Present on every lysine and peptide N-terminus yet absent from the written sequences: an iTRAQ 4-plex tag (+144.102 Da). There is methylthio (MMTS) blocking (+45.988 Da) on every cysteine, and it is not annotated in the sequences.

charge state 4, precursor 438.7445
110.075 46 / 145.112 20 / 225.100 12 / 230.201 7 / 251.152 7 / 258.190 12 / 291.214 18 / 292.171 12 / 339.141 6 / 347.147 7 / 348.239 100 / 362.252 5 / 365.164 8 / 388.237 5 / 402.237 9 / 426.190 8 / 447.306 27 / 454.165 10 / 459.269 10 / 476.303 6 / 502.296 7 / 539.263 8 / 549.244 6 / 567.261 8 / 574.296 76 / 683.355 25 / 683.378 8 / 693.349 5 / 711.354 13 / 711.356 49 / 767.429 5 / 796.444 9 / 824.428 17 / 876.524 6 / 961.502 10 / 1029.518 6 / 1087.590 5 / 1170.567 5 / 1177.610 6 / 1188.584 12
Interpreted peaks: y2 at 348.239, b5 at 574.296, y3 at 447.306, y1 at 291.214, b7 at 824.428, b6 at 711.354, internal HS at 225.100, b1 at 258.190, b11-H2O at 1188.584, b4 at 459.269, b8 at 961.502, a7 at 796.444, a1 at 230.201, internal HL at 251.152, b6-H2O at 693.349
Interpretation: LSGGDHLHSGTVVGK, secure
PTMs: only the fixed ones | Share of listed intensity explained: 54% | Cleavages seen: 9 of 14 | Observed mass: 1750.949 Da | Order taken from the database: S2-G4, S9-V12

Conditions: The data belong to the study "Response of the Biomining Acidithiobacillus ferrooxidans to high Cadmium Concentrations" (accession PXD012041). Sample source (organism): Acidithiobacillus ferrooxidans ATCC 53993. Recorded for this sample: strain: ATCC 53993; material: cells; itraq mix: control (114), adapted to 100 mM CdSO4 (115), 60 min shock in 75 mM CdSO4 (116). Digestion: trypsin. The mass spectrometer was TripleTOF 5600.